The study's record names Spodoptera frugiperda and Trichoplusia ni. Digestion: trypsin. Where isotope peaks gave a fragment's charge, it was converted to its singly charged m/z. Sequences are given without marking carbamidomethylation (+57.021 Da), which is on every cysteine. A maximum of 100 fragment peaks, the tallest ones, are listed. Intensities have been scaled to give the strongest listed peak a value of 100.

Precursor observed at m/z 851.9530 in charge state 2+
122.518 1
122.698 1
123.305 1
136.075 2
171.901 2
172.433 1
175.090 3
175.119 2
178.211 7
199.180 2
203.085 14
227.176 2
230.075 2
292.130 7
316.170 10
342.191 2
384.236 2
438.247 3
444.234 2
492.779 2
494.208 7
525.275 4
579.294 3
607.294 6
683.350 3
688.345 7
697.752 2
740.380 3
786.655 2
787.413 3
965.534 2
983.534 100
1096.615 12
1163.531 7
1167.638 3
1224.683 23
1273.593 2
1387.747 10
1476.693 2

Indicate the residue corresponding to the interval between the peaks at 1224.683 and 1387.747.
It works out to 163.064, which fits tyrosine (Y) (residue mass 163.063).

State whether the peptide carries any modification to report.
No reportable modification.

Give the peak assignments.
438.247 y4, 525.275 y5 +S, 688.345 y6 +Y, 787.413 y7 +V, 983.534 y9 +PV, 1096.615 y10 +I, 1224.683 y12 +GA, 1387.747 y13 +Y, 203.085 b2 +MA, 316.170 b3 +I, 607.294 b6 +YGA, 965.534 y9-H2O, 175.090 a2, 579.294 a6, 292.130 internal YGA, 683.350 internal PVVYSH, 136.075 Y immonium

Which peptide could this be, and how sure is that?
#1 MAIYGAIPVVYSHGPK: almost certain

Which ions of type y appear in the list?
y4, y5, y6, y7, y9, y10, y12 and y13.

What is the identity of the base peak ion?
It is y9 at m/z 983.534: the last 9 residues (PVVYSHGPK), charge 1+.

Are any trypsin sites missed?
Zero.